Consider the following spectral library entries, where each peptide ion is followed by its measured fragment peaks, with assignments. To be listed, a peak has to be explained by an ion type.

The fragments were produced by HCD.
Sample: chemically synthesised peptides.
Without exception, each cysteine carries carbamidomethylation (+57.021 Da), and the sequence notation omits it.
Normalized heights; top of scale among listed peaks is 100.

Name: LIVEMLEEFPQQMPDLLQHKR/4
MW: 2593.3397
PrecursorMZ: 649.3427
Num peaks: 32
120.081 100 imm. F
175.119 20 y1
199.181 49 a2
201.124 13 int(VE-CO)
226.119 43 int(PQ)
227.175 30 b2
229.119 26 int(VE)
243.134 12 int(LE)
354.177 41 int(PQQ)
360.160 12 int(VEM)
372.178 11 int(LEE)
374.176 11 int(EML)
397.754 13 y6(2+)
440.273 19 y3
455.286 16 b4
473.242 12 int(IVEM)
497.602 55 y12(3+)
503.793 48 y8(2+)
568.330 28 y4
569.317 21 y9(2+)
586.329 18 b5
624.337 10 y10-H2O(2+)
624.829 24 y10-NH3(2+)
633.347 14 y10(2+)
681.418 15 y5
688.366 12 y11-H2O(2+)
688.863 25 y11-NH3(2+)
745.898 81 y12(2+)
794.500 19 y6
1006.580 80 y8
1137.624 18 y9
1265.681 15 y10
Estimated confidence: confident

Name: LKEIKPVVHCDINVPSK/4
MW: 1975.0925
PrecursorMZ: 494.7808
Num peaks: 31
129.102 82 y1-H2O
147.113 13 y1
166.103 9 y3(2+)
234.145 10 y2
242.186 25 b2
306.708 22 b5(2+)
331.198 100 y3
371.229 22 b3
430.267 14 y4
440.577 54 b11(3+)
455.572 65 y12(3+)
466.726 28 y8(2+)
478.273 15 b12(3+)
490.280 22 prec-H2O(4+)
490.528 59 prec-NH3(4+)
490.776 85 prec-NH3(4+)+i
499.323 16 int(KEIK)
516.285 42 b13(3+)
522.831 15 b9(2+)
535.963 20 y14(3+)
544.309 44 y5
578.979 60 y15(3+)
584.793 9 y10(2+)
621.678 64 y16(3+)
657.397 11 y6
660.361 37 b11(2+)
682.853 98 y12(2+)
716.903 21 b12(2+)
772.424 9 y7
773.924 86 b13(2+)
823.460 18 b14(2+)
Estimated confidence: confident